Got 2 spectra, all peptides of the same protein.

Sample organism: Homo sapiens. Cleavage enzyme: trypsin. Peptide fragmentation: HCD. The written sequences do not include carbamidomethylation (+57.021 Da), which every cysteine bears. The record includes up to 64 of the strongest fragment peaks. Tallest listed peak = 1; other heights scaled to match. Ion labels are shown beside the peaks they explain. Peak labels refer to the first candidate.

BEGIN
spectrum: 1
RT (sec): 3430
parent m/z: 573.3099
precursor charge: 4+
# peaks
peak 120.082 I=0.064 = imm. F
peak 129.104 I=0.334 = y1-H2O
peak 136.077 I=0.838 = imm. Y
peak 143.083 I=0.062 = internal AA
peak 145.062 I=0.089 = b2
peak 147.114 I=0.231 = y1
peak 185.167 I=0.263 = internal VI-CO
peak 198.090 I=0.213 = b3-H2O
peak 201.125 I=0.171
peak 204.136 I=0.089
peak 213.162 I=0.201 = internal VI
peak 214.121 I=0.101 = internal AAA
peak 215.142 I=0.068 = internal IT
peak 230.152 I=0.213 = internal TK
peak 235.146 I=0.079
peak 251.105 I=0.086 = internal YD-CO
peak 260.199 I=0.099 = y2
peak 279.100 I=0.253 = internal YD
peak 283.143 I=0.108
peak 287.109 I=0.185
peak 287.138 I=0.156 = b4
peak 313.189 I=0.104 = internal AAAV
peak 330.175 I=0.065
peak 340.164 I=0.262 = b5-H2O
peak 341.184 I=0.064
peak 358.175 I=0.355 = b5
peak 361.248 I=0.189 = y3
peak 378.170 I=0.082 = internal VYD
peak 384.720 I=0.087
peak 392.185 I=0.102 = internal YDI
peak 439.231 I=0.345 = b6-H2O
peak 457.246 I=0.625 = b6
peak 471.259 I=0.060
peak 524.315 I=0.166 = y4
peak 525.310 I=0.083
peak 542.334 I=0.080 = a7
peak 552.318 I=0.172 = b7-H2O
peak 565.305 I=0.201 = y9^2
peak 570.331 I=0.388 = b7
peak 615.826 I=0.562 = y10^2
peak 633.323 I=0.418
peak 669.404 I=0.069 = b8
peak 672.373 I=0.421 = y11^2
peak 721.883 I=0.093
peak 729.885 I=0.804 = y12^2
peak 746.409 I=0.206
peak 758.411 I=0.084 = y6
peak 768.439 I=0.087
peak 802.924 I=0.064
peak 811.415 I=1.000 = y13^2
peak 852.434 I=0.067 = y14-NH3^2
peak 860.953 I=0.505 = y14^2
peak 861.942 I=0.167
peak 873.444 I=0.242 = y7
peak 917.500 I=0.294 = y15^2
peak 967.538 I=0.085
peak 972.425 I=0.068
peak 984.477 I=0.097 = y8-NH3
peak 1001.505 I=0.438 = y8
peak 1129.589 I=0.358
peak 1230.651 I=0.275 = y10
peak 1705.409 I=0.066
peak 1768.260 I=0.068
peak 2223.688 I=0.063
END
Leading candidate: GSAAAVIVYDITKQDSFYTLK
Chance of being right: 0.99

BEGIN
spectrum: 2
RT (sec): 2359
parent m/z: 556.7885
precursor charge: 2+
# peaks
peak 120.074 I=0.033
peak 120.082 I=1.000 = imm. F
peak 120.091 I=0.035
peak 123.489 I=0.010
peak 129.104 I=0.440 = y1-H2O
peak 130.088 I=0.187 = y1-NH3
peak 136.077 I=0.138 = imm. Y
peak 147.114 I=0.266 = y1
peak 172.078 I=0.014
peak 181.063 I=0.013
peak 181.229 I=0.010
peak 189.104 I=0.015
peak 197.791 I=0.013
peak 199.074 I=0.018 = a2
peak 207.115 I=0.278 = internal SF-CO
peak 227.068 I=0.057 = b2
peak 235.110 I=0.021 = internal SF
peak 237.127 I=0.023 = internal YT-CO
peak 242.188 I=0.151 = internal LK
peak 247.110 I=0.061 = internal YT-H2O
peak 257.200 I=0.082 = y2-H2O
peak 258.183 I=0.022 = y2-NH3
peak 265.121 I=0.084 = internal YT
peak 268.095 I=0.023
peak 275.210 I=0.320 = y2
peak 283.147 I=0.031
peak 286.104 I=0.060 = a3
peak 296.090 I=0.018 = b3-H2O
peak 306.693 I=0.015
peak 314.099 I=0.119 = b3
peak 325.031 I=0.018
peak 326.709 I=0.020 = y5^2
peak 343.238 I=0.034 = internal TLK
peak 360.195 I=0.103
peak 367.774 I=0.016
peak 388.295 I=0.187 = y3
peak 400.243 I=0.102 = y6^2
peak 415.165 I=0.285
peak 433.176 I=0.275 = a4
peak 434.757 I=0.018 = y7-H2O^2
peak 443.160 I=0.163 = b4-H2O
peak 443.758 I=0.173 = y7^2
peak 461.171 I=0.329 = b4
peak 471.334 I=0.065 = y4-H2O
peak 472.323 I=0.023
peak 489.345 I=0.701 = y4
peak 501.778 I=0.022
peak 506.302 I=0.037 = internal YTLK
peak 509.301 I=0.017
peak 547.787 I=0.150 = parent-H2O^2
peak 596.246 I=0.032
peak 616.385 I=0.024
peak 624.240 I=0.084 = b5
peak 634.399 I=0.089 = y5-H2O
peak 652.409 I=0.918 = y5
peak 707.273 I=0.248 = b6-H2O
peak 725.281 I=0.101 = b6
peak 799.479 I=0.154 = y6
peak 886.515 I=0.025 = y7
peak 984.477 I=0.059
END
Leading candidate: [Gln->pyro-Glu]-QDSFYTLKK
Chance of being right: 0.99

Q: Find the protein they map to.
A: Ras-related protein Rab-31 (RAB31, Q13636).

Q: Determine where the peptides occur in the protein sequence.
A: GSAAAVIVYDITKQDSFYTLK (78-98), QDSFYTLKK (91-99).

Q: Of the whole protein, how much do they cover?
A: 11% (22 of 195 residues).